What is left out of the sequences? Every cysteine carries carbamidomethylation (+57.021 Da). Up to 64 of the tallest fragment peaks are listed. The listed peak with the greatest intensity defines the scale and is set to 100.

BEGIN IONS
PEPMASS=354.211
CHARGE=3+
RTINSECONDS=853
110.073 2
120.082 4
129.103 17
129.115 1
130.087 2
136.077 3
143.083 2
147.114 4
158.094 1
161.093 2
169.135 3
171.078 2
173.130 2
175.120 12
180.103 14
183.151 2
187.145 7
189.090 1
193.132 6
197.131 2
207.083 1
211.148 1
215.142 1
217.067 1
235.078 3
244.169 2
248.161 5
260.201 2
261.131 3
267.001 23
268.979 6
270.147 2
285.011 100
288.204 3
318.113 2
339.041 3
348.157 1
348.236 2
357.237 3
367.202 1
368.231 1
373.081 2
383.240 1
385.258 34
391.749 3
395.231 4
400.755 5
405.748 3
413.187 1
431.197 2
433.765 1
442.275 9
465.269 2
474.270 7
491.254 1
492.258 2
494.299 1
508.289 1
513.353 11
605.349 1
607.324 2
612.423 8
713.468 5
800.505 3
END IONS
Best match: LM[Oxidation]STVKPLR (prob. 99%)
PTMs: oxidation on M2
Bond coverage: 8 of 8
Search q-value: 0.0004
From protein: Zinc finger CCCH domain-containing protein 14 (ZC3H14, Q6PJT7)
Protein positions: 155-163
Observed mass: 1059.611 Da
Order taken from the database: none
Peak assignments:
m/z 175.120: y1+
m/z 288.204: y2+
m/z 385.258: y3+
m/z 193.132: y3++
m/z 513.353: y4+
m/z 612.423: y5+
m/z 713.468: y6+
m/z 357.237: y6++
m/z 800.505: y7+
m/z 400.755: y7++
m/z 474.270: y8++
m/z 261.131: b2+
m/z 348.157: b3+
m/z 158.094: y1-NH3+
m/z 368.231: y3-NH3+
m/z 348.236: y6-H2O++
m/z 391.749: y7-H2O++
m/z 442.275: y8-CH4SO++
m/z 465.269: y8-H2O++
m/z 197.131: b2-CH4SO+
m/z 431.197: b4-H2O+
m/z 129.115: immonium R

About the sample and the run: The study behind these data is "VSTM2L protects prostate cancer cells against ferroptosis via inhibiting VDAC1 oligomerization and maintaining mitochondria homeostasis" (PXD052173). The sample was obtained from Homo sapiens. The proteins underwent trypsin digestion. Setup: Q Exactive HF, HCD.